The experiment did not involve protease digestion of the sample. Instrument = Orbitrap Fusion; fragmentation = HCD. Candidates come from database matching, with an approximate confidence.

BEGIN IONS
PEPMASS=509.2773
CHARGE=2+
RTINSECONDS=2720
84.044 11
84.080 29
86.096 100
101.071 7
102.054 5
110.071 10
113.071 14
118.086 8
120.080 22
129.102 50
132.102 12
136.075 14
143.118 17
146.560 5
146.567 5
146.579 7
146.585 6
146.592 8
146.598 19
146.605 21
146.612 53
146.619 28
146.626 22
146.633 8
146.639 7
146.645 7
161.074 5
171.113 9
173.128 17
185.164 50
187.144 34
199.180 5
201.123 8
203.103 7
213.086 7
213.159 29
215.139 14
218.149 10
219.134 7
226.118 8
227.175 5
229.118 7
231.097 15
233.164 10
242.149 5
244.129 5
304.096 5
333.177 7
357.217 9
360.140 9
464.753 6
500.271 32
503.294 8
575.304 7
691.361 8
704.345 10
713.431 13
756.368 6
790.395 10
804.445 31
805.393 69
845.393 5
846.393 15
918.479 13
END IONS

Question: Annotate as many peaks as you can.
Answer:
- 218.15: y_2+
- 333.18: y_3+
- 575.30: y_5+
- 704.35: y_6+
- 805.39: y_7+
- 918.48: y_8+
- 213.16: b_2+
- 464.75: b_8++
- 201.12: y_2-NH3+
- 185.16: a_2+
- 500.27: precursor-H2O++
- 360.14: int. TEE
- 84.04: imm. E-H2O
- 84.08: imm. K-NH3
- 86.10: imm. L/I
- 102.05: imm. E

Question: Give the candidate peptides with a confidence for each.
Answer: VLTEELDKA
Posterior probability: 99%